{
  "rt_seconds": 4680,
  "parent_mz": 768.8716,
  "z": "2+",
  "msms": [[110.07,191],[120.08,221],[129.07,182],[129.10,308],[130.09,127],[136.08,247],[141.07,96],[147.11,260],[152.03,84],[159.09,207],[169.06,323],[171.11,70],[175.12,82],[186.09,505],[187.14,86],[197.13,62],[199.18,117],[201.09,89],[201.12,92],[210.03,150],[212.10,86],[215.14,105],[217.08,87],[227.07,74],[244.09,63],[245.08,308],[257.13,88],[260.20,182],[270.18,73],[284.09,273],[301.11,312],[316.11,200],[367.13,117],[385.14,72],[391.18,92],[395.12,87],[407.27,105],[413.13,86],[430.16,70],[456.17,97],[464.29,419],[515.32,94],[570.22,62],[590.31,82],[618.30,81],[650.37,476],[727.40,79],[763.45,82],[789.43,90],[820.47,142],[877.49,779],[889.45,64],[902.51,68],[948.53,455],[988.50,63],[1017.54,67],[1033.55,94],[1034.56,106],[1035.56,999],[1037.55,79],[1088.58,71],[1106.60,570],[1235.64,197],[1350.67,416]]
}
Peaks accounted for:
immonium F: 120.08
int AG: 129.07
y1-H2O: 129.10
y1-NH3: 130.09
y1: 147.11
immonium W: 159.09
b2-NH3: 169.06
int GI: 171.11
b2: 186.09
int EA: 201.09
int DE-CO: 217.08
int DE-H2O: 227.07
int QD: 244.09
int DE: 245.08
y2: 260.20
b3-NH3: 284.09
b3: 301.11
int DEA: 316.11
int WGF: 391.18
y3: 407.27
b4-NH3: 413.13
b4: 430.16
y4: 464.29
b6-H2O: 570.22
y5: 650.37
y6: 763.45
y7: 820.47
y8: 877.49
y9: 948.53
y10: 1035.56
y11: 1106.60
y12: 1235.64
y13: 1350.67
Ranking:
#1 GQDEASAGGIWGFIK selected as M+1 - fairly high
PTMs: none
Chemical formula: C69H102N18O22
Calculated mass: 1534.7416 Da
Bonds covered: 13 of 14
Protein: Protein PRRC1 (PRRC1, Q96M27)
Location: 204-218
Protein's organism: Homo sapiens
Precursor neutral mass: 1535.729 Da (M+1 peak)
Order not fixed by the main ion series: G1-Q2

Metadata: Sampled organism(s): Homo sapiens. The sample: material: lung tissue; clinical group: lung adenocarcinoma tumor; method: nanoLC-MS/MS, Q Exactive Plus, data-dependent, label-free. The sample was digested using trypsin. Fragmentation was carried out by HCD.